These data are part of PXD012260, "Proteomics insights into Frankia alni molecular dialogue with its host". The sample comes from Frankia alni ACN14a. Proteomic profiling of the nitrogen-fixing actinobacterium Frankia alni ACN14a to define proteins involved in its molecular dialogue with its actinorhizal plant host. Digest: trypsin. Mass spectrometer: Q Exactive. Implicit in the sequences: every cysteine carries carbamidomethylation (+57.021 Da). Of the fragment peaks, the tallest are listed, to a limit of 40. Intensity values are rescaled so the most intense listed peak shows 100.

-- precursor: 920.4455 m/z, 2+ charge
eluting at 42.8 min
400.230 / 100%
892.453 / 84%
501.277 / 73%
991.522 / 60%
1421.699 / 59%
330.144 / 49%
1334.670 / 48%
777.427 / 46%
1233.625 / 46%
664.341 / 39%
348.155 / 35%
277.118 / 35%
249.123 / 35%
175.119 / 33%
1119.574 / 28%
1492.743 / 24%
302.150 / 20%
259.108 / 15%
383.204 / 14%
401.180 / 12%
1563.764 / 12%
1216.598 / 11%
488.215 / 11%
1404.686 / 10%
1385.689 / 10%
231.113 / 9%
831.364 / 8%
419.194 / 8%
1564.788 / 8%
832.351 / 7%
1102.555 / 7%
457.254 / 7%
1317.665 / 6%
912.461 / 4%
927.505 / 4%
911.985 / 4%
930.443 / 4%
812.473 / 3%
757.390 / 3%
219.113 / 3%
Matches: {"EFAASTNQVDLYTPQR": "99%"}
Chemical formula: C80H122N22O28 | Error: -1.9 ppm | Intensity explained: 92% | Backbone bonds with an ion: 13 of 15 | Source protein: Threonine--tRNA ligase (thrS, Q0RTX6) | Residues: 502-517 | Observed mass: 1838.876 Da | Order taken from the database: E1-F2, P14-Q15
Peak assignments: 400.230 [y3], 892.453 [y7], 501.277 [y4], 991.522 [y8], 1421.699 [y12], 330.144 [b3-H2O], 1334.670 [y11], 777.427 [y6], 1233.625 [y10], 664.341 [y5], 348.155 [b3], 277.118 [b2], 249.123 [a2], 175.119 [y1], 1119.574 [y9], 1492.743 [y13], 259.108 [b2-H2O], 383.204 [y3-NH3], 401.180 [b4-H2O], 1563.764 [y14], 1216.598 [y10-NH3], 488.215 [b5-H2O], 1404.686 [y12-NH3], 831.364 [b8-H2O], 419.194 [b4], 832.351 [b8-NH3], 1102.555 [y9-NH3], 219.113 [FA internal]